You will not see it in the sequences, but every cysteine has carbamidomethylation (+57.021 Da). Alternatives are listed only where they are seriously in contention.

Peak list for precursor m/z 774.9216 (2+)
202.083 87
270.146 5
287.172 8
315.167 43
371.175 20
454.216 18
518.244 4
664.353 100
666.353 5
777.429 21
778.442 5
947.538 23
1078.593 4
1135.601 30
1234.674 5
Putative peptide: SNLVGMGIIPLCFK (high, 99%)
Modified residues: only the fixed ones | Theoretical neutral mass: 1547.8204 Da | Share of listed intensity explained: 96% | Cleavages seen: 8 of 13 | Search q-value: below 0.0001 | Precursor neutral mass: 1547.829 Da
Fragment assignments: 664.353 is y5+, 202.083 is b2+, 315.167 is b3+, 1135.601 is y10+, 947.538 is y8+, 777.429 is y6+, 371.175 is PLC internal, 454.216 is y3+, 287.172 is a3+, 1234.674 is y11+, 1078.593 is y9+, 518.244 is PLCF internal

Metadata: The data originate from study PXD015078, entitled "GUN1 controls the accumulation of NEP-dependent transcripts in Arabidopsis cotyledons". The biological source of the sample is Arabidopsis thaliana. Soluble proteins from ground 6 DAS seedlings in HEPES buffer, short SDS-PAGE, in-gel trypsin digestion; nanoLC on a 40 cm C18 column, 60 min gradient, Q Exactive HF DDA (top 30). Experimental condition: strain: Col-0; genotype: wild type; material: seedlings (cotyledons); treatment: lincomycin; time: 6 days after sowing; extract: soluble protein fraction. Proteins were subjected to digestion with trypsin.